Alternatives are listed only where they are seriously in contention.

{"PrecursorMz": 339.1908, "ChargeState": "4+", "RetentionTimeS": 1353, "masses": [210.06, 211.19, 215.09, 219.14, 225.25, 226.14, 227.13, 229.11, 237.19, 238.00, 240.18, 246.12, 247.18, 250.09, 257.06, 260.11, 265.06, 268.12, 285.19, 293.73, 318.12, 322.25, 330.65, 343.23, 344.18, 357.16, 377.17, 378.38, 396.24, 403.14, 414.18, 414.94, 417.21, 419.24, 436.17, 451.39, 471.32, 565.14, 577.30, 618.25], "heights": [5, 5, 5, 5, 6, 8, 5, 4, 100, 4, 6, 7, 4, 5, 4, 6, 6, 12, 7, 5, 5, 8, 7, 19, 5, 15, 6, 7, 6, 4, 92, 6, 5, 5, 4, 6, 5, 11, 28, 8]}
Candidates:
#1 PKPEFHFKPAR | 0.90
Modifications: none; Monoisotopic mass: 1352.7353 Da; Precursor error: -0.9 ppm; Intensity explained: 11%; Bonds covered: 4 of 10; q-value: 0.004; Protein: Uncharacterized ABC transporter ATP-binding protein YfmM (yfmM, O34512); Organism: Bacillus subtilis; Precursor neutral mass: 1352.734 Da
Ion assignments: 226.14 is b2 | 246.12 is y2 | 343.23 is y3 | 471.32 is y4 | 565.14 is y9^2+

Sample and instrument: Organism of origin: Bacillus subtilis subsp. subtilis NCIB 3610 = ATCC 6051 = DSM 10. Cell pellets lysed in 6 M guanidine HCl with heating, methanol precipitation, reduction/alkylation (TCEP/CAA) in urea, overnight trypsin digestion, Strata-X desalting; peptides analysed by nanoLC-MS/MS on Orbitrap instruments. The sample: strain: NCIB 3610; material: pellicle biofilm cells; time: 32 h. Digested with trypsin. Acquired with HCD fragmentation. Expect fragment mass errors of up to 0.5 m/z.